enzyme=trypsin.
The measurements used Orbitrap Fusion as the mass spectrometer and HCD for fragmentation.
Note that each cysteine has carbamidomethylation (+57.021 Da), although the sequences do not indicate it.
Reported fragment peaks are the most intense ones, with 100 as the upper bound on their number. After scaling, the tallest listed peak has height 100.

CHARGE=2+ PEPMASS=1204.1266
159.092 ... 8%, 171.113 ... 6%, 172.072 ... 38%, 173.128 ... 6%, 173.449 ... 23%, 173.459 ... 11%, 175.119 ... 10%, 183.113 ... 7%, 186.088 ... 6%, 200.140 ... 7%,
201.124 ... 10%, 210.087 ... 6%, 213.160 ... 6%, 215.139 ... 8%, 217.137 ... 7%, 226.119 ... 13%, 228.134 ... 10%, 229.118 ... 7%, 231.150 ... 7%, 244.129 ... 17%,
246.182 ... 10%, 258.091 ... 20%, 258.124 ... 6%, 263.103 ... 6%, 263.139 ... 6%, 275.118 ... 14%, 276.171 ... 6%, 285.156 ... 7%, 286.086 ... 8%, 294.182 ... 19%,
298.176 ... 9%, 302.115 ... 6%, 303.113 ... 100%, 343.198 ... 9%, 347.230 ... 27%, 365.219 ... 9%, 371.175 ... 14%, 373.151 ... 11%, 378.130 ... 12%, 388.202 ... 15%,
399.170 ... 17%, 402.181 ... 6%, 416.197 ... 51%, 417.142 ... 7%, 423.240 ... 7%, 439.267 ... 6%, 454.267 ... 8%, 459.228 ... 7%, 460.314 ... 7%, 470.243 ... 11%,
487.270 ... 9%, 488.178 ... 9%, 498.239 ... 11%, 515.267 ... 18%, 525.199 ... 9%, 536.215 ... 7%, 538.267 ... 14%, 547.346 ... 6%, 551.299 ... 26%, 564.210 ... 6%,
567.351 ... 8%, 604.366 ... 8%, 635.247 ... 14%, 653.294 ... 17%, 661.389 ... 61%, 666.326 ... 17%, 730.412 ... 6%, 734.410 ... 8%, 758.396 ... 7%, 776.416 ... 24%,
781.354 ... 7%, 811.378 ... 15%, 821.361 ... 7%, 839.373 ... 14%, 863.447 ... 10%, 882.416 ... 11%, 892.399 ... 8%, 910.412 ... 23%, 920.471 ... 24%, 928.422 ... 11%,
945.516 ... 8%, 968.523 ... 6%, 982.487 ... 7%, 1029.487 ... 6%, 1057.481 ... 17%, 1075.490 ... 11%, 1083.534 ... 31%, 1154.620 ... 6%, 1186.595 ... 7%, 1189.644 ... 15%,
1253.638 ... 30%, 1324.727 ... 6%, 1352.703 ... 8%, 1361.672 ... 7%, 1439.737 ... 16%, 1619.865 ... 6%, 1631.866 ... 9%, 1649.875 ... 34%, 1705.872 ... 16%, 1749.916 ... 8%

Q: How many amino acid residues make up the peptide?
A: Peptide length = 24 residues.

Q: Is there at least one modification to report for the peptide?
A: Yes, modified as follows: deamidation on N17.

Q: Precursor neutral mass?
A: By the relation M = (m/z − 1.00728) × 2, M is 2406.239 Da.

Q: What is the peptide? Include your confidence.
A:
- GNMLVDKPLSVGIYGSN[+0.9840]GGSITVK (99%)

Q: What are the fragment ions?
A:
b3 303.113
y7 661.389
b4 416.197
b2 172.072
y17 1649.875
y11 1083.534
y13 1253.638
y3 347.230
y8 776.416
y10 920.471
b5 515.267
int DK 244.129
b4-NH3 399.170
y15 1439.737
a4 388.202
a3 275.118
b5-NH3 498.239
y2 246.182
int LS 201.124
y9 863.447
a5 487.270
int VDK 343.198
int PLS 298.176
int DKPL 454.267
int IT 215.139
y14 1352.703
b3-NH3 286.086
int PLSVGI 567.351
y6 604.366
int MLVD 459.228
int LS-H2O 183.113
y4 460.314
int LS-CO 173.128
b9 968.523
int LV 213.160
b11 1154.620
b13 1324.727
y5 547.346
int GI 171.113

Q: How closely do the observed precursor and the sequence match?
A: The calculated m/z equals 1204.1305; accordingly, the error equals -3.2 ppm.

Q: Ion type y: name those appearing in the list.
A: y2, y3, y4, y5, y6, y7, y8, y9, y10, y11, y13, y14, y15 and y17.